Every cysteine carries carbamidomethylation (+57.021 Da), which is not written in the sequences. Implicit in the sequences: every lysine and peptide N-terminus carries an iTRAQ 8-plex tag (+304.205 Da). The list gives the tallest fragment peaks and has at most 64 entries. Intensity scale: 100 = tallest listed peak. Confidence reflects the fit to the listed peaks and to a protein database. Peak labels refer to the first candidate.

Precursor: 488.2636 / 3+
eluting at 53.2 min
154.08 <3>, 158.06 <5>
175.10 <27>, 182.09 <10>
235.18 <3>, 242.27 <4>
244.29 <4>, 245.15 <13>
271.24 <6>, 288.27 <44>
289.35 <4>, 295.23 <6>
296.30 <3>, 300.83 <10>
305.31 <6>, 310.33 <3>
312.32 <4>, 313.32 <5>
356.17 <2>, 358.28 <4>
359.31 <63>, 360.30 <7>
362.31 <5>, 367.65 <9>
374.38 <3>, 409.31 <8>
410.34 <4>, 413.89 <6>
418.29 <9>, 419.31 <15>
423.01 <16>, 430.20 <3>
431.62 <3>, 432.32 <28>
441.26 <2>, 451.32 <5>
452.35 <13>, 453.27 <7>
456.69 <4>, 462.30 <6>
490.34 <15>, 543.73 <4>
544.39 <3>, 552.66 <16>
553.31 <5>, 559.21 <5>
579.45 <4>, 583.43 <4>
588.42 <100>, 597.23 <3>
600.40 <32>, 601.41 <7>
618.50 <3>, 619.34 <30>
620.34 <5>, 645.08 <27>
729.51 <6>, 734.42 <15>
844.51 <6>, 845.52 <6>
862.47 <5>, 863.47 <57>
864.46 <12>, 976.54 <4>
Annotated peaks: 175.10 is y1, 271.24 is y2-NH3, 288.27 is y2, 300.83 is y5++, 359.31 is y3, 360.30 is y3 13C, 362.31 is b1, 367.65 is b5++, 419.31 is b2, 423.01 is y7++, 432.32 is b6++, 462.30 is a3, 490.34 is b3, 552.66 is b8++, 583.43 is y5-NH3, 588.42 is b9++, 600.40 is y5, 619.34 is b4, 620.34 is b4 13C, 645.08 is b10++, 729.51 is y6, 734.42 is b5, 844.51 is y7, 863.47 is b6, 864.46 is b6 13C, 976.54 is b7
Possible identities:
* GGAEDELQALR [0.99]
Chemical formula: C54[13C]7H103N18[15N]O22
Calculated mass: 1461.7730 Da
Error: -2.8 ppm
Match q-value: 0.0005
From protein: Plectin (Plec, P30427)
Residues: 1609-1619

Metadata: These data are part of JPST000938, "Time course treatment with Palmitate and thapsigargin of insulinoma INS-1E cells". The sample was prepared from Rattus rattus. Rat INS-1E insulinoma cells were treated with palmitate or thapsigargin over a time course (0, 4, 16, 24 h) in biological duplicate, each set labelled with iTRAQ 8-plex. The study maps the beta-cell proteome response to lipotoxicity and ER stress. Proteins digested, iTRAQ 8-plex labelled, pooled, fractionated by liquid chromatography (fractions each run separately), analysed by LC-MS/MS on LTQ Orbitrap Velos. Conditions of this sample: material: INS-1E insulinoma cells; strain: INS-1E. Proteins were subjected to digestion with trypsin. The spectra come from LTQ Orbitrap Velos, and fragmentation was by CID. Low-resolution MS/MS; allow 0.5 m/z on fragment masses.